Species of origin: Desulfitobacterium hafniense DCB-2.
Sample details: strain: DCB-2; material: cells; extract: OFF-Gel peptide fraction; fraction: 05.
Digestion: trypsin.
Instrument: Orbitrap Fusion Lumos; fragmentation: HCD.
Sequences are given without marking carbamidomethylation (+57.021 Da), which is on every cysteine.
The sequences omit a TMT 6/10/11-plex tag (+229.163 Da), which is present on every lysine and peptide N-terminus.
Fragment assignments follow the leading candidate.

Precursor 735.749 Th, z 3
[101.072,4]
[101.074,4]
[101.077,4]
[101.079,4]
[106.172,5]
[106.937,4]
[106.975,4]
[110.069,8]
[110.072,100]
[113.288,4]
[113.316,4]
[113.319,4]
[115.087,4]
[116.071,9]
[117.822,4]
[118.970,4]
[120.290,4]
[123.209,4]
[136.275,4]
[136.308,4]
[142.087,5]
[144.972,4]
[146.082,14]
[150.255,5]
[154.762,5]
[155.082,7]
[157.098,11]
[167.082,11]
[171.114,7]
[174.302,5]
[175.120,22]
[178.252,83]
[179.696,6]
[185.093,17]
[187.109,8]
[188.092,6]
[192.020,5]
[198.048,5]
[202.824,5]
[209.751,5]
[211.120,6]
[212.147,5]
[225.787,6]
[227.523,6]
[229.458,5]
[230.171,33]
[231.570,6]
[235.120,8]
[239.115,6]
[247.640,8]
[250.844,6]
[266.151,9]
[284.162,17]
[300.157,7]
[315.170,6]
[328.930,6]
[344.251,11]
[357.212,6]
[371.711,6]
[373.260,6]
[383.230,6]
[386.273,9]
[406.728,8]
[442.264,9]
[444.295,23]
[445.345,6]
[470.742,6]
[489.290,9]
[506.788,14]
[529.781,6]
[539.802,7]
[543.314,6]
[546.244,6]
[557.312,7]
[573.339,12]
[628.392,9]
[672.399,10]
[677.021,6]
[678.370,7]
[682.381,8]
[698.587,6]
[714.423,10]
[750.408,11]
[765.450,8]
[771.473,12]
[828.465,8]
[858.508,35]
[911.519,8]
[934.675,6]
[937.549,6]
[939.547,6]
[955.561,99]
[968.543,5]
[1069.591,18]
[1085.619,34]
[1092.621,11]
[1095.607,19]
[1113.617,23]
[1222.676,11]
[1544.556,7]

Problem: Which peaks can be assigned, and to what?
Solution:
ion	m/z
Imm-H	110.072
y9	955.561
y8	858.508
a8	1085.619
intact tag	230.171
b8	1113.617
y4	444.295
y1	175.120
b8-H2O	1095.607
int PSV	284.162
b7^2	506.788
y5	573.339
y7	771.473
y10	1092.621
b1	386.273
int PSV-H2O	266.151
b5^2	406.728
b6	911.519
int EAV	300.157
b8^2	557.312
y3	373.260
int PSVV	383.230
y9-H2O	937.549

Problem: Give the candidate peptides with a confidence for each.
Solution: RPEEAVTTHPSVVEAVVR
Probability correct: 99%

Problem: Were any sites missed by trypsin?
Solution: None.

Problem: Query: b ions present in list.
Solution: b1, b5, b6, b7 and b8.